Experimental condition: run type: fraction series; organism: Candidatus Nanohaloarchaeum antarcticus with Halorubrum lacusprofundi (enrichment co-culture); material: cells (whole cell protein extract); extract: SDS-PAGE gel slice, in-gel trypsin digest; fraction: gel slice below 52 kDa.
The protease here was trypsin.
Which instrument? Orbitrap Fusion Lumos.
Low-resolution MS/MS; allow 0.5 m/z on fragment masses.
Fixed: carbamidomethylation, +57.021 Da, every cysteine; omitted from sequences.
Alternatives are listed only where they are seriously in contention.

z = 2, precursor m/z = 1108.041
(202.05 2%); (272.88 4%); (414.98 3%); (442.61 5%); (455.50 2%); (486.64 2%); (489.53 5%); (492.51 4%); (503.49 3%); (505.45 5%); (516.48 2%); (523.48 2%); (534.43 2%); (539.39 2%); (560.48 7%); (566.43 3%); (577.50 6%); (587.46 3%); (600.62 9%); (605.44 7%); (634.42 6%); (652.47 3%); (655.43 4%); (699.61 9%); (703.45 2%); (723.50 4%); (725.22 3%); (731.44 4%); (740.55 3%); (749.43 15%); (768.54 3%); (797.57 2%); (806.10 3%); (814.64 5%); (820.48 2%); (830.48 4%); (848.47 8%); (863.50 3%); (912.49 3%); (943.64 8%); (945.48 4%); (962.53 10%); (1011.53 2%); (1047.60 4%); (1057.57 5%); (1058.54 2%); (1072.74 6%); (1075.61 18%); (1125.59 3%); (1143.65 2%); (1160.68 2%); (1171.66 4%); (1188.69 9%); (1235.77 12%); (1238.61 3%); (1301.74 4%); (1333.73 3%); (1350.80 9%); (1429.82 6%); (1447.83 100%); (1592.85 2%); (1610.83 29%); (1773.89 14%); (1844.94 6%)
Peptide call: GIAEAYYPDYEEDVNLLLK - 99%
Calculated mass: 2214.0732 Da; Explained intensity: 62%; Cleavages seen: 11 of 18; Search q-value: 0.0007; Precursor neutral mass: 2214.067 Da; Order not fixed by the main ion series: G1-E4, N15-K19
Peak labels:
1447.83,y(12)
1610.83,y(13)
1773.89,y(14)
1235.77,y(10)
962.53,b(9)-H2O
600.62,y(5)
1350.80,y(11)
699.61,y(6)
848.47,b(8)-NH3
943.64,y(8)
605.44,b(6)
577.50,a(6)
1072.74,y(9)
1844.94,y(15)
1429.82,y(12)-H2O
814.64,y(7)
1125.59,b(10)-H2O
587.46,b(6)-H2O
768.54,b(7)
806.10,y(13)++
1333.73,y(11)-NH3
740.55,a(7)
1592.85,y(13)-H2O
1143.65,b(10)
797.57,y(7)-NH3